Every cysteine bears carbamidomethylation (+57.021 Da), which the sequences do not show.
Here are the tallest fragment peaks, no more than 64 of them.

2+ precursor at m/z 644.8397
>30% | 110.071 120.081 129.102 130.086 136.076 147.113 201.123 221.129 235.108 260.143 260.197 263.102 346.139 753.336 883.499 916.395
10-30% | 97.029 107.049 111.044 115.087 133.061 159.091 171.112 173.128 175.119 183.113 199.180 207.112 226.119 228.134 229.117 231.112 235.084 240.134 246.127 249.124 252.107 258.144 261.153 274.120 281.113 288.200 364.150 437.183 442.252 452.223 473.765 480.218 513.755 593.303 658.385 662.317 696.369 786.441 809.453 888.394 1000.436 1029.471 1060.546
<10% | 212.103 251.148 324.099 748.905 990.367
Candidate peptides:
1) DLNHLCYLLK, secure, 99%
Formula: C58H93N15O16S; Monoisotopic mass: 1287.6645 Da; Share of listed intensity explained: 43%; Backbone bonds with an ion: 8 of 9; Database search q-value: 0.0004; Source protein: Glyceraldehyde-3-phosphate dehydrogenase (PF3D7_1462800, Q8IKK7); Residues: 39-48; Taxon: Plasmodium falciparum
Annotated peaks:
- imm(H), 110.071
- y1-H2O, 129.102
- y1-NH3, 130.086
- imm(Y), 136.076
- y1, 147.113
- a2, 201.123
- b2, 229.117
- y2, 260.197
- internal-LCY, 437.183
- a4, 452.223
- y7(2+), 473.765
- b4, 480.218
- b5, 593.303
- y5, 696.369
- b6, 753.336
- y6, 809.453
- a7, 888.394
- b7, 916.395
- b8, 1029.471
- y8, 1060.546

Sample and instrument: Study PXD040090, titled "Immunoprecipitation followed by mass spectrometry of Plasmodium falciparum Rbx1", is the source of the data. Source species: Plasmodium falciparum 3D7. Interaction partners of the Plasmodium falciparum RING-box protein Rbx1 were identified by Myc-Trap immunoprecipitation from parasites episomally expressing myc-tagged PfRbx1. Wild type D10 parasites processed the same way served as the control, with three experiments each. Sample conditions: treatment: Myc-Trap immunoprecipitation; extract: anti-Myc immunoprecipitate eluate. Proteins were subjected to digestion with trypsin. How were the spectra acquired? On Q Exactive HF, using HCD.